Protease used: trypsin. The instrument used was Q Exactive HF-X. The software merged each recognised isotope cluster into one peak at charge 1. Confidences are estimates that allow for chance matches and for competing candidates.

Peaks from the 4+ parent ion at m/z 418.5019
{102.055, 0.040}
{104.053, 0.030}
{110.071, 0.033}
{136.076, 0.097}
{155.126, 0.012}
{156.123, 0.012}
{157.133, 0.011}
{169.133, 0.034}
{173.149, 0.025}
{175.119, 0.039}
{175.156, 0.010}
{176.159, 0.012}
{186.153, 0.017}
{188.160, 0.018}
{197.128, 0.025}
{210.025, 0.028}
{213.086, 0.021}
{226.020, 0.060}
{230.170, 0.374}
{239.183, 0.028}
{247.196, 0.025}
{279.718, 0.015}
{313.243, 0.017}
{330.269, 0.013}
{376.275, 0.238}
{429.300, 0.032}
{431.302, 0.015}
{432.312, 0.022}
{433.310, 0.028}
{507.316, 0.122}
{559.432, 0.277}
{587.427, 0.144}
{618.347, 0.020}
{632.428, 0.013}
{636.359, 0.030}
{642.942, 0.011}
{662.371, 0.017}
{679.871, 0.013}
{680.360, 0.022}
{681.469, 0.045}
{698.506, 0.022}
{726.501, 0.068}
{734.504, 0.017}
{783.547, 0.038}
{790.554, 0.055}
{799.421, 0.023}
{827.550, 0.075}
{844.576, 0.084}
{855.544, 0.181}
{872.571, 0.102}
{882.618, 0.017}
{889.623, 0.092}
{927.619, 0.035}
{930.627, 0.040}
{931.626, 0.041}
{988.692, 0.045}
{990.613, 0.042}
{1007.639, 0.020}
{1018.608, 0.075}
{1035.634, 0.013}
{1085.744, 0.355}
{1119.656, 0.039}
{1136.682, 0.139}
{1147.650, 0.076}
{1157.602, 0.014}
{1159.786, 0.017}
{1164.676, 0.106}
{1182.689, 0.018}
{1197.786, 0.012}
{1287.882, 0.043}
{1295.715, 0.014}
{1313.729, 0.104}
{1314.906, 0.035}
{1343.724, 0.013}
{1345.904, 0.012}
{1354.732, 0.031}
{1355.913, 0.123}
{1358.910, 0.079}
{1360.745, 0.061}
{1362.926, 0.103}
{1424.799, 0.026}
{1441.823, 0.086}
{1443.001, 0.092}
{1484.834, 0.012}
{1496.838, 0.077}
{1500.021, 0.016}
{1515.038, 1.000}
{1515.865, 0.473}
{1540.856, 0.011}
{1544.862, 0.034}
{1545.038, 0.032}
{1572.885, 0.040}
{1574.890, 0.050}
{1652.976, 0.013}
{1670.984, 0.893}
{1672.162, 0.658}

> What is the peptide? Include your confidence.
(+229.16)-RK(+229.16)EYEMK(+229.16)
Certainty: confident, 98%
Competing matches: nothing close

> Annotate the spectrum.
102.055	Imm-E
104.053	Imm-M
136.076	Imm-Y
230.170	whole tag
376.275	y1
507.316	y2
618.347	y3-18
636.359	y3
726.501	b2-17
799.421	y4
844.576	a3
855.544	b3-17
872.571	b3
1007.639	a4
1018.608	b4-17
1035.634	b4
1136.682	a5
1147.650	b5-17
1164.676	b5
1295.715	b6
1670.984	p

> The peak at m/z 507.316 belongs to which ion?
mz=507.316; ion=y2; description=the last 2 residues (MK), charge 1+

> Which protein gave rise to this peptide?
Alpha-2-macroglobulin (A2M, P01023), residues 313 to 319; the same sequence is also encoded elsewhere (other genes: 1).

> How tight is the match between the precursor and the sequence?
The error is -0.5 ppm relative to the theoretical m/z of 418.5021.